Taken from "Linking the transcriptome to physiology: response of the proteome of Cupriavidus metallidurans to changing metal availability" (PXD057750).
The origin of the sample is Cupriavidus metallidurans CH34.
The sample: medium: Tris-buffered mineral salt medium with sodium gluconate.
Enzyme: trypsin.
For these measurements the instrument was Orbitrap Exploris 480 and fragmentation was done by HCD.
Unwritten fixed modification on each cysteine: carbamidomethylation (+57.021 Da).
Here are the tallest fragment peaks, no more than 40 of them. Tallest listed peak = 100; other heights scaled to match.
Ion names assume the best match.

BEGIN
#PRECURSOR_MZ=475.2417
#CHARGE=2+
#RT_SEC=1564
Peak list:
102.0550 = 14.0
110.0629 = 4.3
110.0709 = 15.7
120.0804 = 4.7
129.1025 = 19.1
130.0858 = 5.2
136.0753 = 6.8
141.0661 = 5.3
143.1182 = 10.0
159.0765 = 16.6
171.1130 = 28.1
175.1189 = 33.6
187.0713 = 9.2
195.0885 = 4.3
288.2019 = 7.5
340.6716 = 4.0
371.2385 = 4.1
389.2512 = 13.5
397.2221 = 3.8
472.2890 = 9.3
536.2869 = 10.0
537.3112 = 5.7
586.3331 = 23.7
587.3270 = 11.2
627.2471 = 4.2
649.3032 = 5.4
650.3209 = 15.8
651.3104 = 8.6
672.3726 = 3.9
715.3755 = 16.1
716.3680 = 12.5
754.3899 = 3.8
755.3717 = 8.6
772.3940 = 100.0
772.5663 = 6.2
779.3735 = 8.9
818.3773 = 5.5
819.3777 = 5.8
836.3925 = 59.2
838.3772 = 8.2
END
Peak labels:
- 102.0550: E immonium
- 143.1182: a2
- 171.1130: b2
- 175.1189: y1
- 288.2019: y2
- 371.2385: y3-H2O
- 389.2512: y3
- 472.2890: y4-CH4SO
- 536.2869: y4
- 586.3331: y5-CH4SO
- 715.3755: y6-CH4SO
- 772.3940: y7-CH4SO
- 779.3735: y6
- 818.3773: y7-H2O
- 819.3777: y7-H2O iso1
- 836.3925: y7
Peptide call: IGENM(ox)TIR (confident)
Monoisotopic mass: 948.4699 Da
Mass error: -1.1 ppm
Matched intensity: 64%
Backbone bonds with an ion: 6 of 7
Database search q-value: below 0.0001
Precursor neutral mass: 948.469 Da
Residues the ladder does not order: E3-N4